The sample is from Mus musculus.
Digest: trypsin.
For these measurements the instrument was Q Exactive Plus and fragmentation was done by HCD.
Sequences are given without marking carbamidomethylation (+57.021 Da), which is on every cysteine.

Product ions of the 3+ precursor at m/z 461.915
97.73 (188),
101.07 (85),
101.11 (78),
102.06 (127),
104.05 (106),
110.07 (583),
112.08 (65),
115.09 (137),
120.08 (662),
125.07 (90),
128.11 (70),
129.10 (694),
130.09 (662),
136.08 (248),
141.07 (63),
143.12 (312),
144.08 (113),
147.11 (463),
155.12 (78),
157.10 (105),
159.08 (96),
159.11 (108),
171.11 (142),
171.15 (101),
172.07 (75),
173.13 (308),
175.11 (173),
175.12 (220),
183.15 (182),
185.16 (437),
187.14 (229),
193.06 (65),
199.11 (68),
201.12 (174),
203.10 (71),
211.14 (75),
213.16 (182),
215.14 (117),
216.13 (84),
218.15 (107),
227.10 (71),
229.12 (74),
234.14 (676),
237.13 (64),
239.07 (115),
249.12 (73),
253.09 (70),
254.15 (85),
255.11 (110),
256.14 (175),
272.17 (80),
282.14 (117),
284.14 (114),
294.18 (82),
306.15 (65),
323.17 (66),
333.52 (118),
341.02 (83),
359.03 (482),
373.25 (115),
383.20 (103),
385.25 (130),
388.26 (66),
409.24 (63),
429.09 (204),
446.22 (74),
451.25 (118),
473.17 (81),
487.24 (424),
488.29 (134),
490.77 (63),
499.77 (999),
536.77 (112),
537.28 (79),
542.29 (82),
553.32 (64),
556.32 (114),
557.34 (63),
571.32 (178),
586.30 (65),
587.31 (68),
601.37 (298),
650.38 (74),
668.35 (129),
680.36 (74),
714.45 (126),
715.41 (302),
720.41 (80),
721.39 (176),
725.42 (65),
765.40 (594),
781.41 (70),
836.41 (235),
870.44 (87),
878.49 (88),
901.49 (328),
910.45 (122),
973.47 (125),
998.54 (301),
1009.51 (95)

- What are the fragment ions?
  147.11 = y1 +K, 234.14 = y2 +S, 446.22 = y4 +PD, 715.41 = y6 +LR, 901.49 = y7 +W, 451.25 = y7²⁺, 998.54 = y8 +P, 499.77 = y8²⁺, 556.32 = y9²⁺ +L, 172.07 = b2 +NG, 129.10 = y1-H2O, 130.09 = y1-NH3, 216.13 = y2-H2O, 490.77 = y8-H2O²⁺, 255.11 = b3-H2O, 144.08 = a2, 553.32 = int. PWLR, 765.40 = int. PWLRPD, 101.11 = imm. K

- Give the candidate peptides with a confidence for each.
  NGTLPWLRPDSK (0.99)

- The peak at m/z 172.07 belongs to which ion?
  m/z 172.07 is assigned as b2, that is, the first 2 residues (NG), charge 1+.